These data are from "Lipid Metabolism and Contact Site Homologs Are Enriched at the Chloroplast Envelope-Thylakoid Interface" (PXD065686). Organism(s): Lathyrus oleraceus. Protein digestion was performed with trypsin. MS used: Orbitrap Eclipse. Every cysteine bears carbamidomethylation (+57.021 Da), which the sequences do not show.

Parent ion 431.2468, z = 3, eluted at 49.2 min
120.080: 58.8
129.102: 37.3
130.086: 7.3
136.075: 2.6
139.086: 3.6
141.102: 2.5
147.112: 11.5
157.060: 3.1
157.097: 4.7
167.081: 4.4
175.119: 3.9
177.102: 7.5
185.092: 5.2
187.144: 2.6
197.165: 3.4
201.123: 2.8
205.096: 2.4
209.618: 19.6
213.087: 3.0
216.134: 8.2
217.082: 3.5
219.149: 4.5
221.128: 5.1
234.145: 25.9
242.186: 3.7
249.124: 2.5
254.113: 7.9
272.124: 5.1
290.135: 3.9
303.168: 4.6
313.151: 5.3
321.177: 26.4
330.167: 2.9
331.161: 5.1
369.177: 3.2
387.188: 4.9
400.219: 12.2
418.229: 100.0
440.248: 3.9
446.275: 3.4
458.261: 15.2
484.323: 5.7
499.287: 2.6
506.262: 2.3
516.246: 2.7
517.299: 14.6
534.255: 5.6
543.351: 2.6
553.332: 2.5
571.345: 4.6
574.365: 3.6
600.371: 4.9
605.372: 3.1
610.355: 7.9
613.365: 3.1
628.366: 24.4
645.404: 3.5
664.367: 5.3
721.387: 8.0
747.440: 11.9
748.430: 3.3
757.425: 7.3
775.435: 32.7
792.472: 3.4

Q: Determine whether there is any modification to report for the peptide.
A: Nope.

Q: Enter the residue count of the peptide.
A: A total of 12 residues.

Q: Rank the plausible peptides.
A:
1. KLSELGFVPSSK (confidence 99%)

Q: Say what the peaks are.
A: 120.08 (immonium F) | 129.10 (y1-H2O) | 130.09 (y1-NH3) | 147.11 (y1) | 157.10 (internal PS-CO) | 167.08 (internal PS-H2O) | 177.10 (internal GF-CO) | 185.09 (internal PS) | 201.12 (internal LS) | 205.10 (internal GF) | 209.62 (y4++) | 216.13 (y2-H2O) | 217.08 (internal SE) | 234.15 (y2) | 242.19 (b2) | 254.11 (internal PSS-H2O) | 272.12 (internal PSS) | 303.17 (y3-H2O) | 321.18 (y3) | 330.17 (internal LSE) | 387.19 (internal SELG) | 400.22 (y4-H2O) | 418.23 (y4) | 440.25 (b4-H2O) | 458.26 (b4) | 499.29 (y5-H2O) | 517.30 (y5) | 543.35 (a5) | 553.33 (b5-H2O) | 571.35 (b5) | 600.37 (a6) | 610.36 (b6-H2O) | 628.37 (b6) | 664.37 (y6) | 721.39 (y7) | 747.44 (a7) | 757.43 (b7-H2O) | 775.44 (b7)

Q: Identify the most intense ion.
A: m/z 418.229 is labelled y4, which refers to the last 4 residues (PSSK), charge 1+.

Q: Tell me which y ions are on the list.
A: y1, y2, y3, y4, y5, y6 and y7.